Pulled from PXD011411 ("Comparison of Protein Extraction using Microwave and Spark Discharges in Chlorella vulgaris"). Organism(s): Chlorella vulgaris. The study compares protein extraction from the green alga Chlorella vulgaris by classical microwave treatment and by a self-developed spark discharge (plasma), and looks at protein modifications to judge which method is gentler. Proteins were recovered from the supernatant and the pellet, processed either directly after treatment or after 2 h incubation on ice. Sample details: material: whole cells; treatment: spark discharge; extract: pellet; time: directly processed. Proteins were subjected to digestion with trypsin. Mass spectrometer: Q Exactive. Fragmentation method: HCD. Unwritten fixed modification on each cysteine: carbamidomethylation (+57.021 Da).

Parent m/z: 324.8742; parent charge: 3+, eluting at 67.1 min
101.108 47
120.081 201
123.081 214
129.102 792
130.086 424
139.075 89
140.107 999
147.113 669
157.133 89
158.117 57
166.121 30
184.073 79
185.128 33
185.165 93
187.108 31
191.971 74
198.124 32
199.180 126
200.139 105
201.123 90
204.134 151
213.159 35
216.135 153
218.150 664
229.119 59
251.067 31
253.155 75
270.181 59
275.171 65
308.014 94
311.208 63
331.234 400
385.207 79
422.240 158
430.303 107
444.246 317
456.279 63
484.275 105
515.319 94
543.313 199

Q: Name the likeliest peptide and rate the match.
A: SKLDVVIAK
Probability correct: 99%
Next best: n/a

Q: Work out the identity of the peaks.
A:
| m/z | ion |
|---|---|
| 101.108 | immonium K |
| 129.102 | y1-H2O |
| 130.086 | y1-NH3 |
| 147.113 | y1 |
| 157.133 | internal-IA-CO |
| 166.121 | y3(2+) |
| 185.128 | internal-IA |
| 185.165 | internal-VI-CO |
| 198.124 | b2-H2O |
| 200.139 | y2-H2O |
| 201.123 | y2-NH3 |
| 213.159 | internal-VI |
| 216.135 | b2 |
| 218.150 | y2 |
| 229.119 | internal-LD |
| 311.208 | b3-H2O |
| 331.234 | y3 |
| 430.303 | y4 |
| 444.246 | b4 |
| 456.279 | internal-KLDV |
| 515.319 | a5 |
| 543.313 | b5 |